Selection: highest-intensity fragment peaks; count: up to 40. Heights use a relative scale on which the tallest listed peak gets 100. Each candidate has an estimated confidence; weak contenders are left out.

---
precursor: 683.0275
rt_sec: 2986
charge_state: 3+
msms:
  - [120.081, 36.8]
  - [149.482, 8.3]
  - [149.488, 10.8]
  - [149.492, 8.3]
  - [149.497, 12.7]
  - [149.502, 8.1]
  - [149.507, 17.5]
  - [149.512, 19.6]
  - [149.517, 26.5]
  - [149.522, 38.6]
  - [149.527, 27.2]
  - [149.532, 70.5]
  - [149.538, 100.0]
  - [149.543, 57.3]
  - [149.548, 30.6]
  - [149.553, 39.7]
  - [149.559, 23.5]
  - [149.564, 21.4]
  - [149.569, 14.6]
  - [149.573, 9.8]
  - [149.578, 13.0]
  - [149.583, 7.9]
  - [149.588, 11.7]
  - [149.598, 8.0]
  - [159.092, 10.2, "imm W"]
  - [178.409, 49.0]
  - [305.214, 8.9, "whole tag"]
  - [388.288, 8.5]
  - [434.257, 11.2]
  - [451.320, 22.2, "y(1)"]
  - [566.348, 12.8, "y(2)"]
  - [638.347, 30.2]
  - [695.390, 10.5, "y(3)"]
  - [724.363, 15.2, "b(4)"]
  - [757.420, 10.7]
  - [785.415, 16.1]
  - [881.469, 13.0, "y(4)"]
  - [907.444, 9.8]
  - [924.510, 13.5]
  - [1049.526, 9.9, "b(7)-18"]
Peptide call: [+304.2071]-ASC[+57.0215]TLETVWEDK[+304.2071] (90%)
Theoretical neutral mass: 2046.0589 Da | Explained intensity: 12% | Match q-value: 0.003 | Protein: Isoform 2 of Elongation factor 1-delta (EEF1D, P29692-2) | Taxon: Homo sapiens

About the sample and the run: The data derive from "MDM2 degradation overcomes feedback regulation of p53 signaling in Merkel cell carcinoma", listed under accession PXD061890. The sample derives from Homo sapiens. Digestion: trypsin. Spectra from Orbitrap Fusion Lumos, fragmentation method HCD.